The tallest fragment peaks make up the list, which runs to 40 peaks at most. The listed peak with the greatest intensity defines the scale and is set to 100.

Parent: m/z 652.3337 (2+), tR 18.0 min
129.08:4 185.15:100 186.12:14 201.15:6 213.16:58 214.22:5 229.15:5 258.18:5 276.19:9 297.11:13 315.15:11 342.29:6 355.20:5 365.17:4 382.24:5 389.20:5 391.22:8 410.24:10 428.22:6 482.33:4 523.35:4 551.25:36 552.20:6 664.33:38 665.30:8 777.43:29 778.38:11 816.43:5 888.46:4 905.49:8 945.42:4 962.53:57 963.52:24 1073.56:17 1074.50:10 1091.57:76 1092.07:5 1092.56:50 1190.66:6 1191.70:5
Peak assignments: 276.19 is y2 | 391.22 is y3 | 551.25 is y4 | 664.33 is y5 | 777.43 is y6 | 389.20 is y6^2 | 905.49 is y7 | 962.53 is y8 | 1091.57 is y9 | 1190.66 is y10 | 213.16 is b2 | 342.29 is b3 | 129.08 is y1-H2O | 258.18 is y2-H2O | 888.46 is y7-NH3 | 945.42 is y8-NH3 | 1073.56 is y9-H2O | 382.24 is b4-NH3 | 185.15 is a2 | 552.20 is y4 isotope | 665.30 is y5 isotope | 778.38 is y6 isotope | 963.52 is y8 isotope | 1191.70 is y10 isotope
Shortlist:
* LVEGQILC[+57.0215]DEK, probability 0.99
Mods: carbamidomethylation on C8
Chemical formula: C55H94N14O20S
Matched intensity: 77%
Cleavages seen: 9 of 10
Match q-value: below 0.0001
Source protein: H/ACA RNA-protein complex component Gar1 (Nmar_0518, A9A201)
Observed mass: 1302.653 Da

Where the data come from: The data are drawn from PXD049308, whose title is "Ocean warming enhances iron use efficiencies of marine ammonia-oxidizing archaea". Sample from Nitrosopumilus maritimus SCM1. Protease used: trypsin. Instrument used: Orbitrap Fusion. Fragment tolerance: 0.5 m/z.